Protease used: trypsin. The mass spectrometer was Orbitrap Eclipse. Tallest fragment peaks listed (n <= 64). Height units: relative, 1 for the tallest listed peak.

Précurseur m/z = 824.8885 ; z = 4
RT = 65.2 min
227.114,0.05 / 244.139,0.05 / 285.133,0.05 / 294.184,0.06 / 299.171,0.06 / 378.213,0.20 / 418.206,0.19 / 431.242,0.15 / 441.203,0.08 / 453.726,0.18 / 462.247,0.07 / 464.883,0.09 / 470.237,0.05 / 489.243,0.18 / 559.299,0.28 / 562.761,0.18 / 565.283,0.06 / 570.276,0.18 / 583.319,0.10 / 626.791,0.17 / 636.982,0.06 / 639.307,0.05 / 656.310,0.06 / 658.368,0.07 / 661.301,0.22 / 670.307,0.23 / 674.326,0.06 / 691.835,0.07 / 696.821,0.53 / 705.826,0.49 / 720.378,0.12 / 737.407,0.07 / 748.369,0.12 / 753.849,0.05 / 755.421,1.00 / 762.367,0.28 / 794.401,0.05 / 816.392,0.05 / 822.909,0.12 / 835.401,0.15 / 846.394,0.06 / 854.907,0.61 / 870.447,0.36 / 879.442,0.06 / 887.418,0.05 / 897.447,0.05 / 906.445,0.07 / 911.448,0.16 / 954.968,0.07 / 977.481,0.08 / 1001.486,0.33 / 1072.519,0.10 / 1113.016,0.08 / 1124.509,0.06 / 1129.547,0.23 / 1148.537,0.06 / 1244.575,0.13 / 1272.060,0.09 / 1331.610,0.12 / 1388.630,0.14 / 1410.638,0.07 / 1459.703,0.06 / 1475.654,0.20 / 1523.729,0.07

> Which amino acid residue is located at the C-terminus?
Lysine (K).

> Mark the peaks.
294.18 is y2 +FK | 431.24 is y3 +H | 559.30 is y5 +GA | 658.37 is y6 +V | 755.42 is y7 +P | 378.21 is y7++ | 870.45 is y8 +D | 1001.49 is y9 +M | 1072.52 is y10 +A | 1129.55 is y11 +G | 565.28 is y11++ | 1244.58 is y12 +D | 1331.61 is y13 +S | 1388.63 is y14 +G | 1475.65 is y15 +S | 887.42 is y18++ +QGL | 244.14 is b2 +SR | 470.24 is b4 +PE | 583.32 is b5 +L | 720.38 is b6 +H | 835.40 is b7 +D | 418.21 is b7++ | 906.45 is b8 +A | 453.73 is b8++ | 977.48 is b9 +A | 489.24 is b9++ | 1124.51 is b10 +M[Oxidation] | 562.76 is b10++ | 626.79 is b11++ +Q | 670.31 is b12++ +S | 1410.64 is b13 +A | 705.83 is b13++ | 1523.73 is b14 +I | 762.37 is b14++ | 854.91 is b16++ +QG | 570.28 is b16+++ | 911.45 is b17++ +L | 954.97 is b18++ +S | 636.98 is b18+++ | 1113.02 is b22++ | 1148.54 is b23++ +A | 227.11 is b2-NH3 | 661.30 is b12-H2O++ | 696.82 is b13-H2O++ | 753.85 is b14-NH3++ | 846.39 is b16-NH3++ | 285.13 is internal HF | 299.17 is internal IQG | 462.25 is internal PVGAH

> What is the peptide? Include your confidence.
SRPELHDAAM[Oxidation]QSAIQGLSGSDGAMDPVGAHFK, probability 99%

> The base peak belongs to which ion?
At m/z 755.421: y7, corresponding to the last 7 residues (PVGAHFK), charge 1+.

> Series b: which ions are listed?
b2, b4, b5, b6, b7, b8, b9, b10, b11, b12, b13, b14, b16, b17, b18, b22 and b23.

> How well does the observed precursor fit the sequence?
The theoretical value, m/z 824.8910, yields a relative error of -3.1 ppm.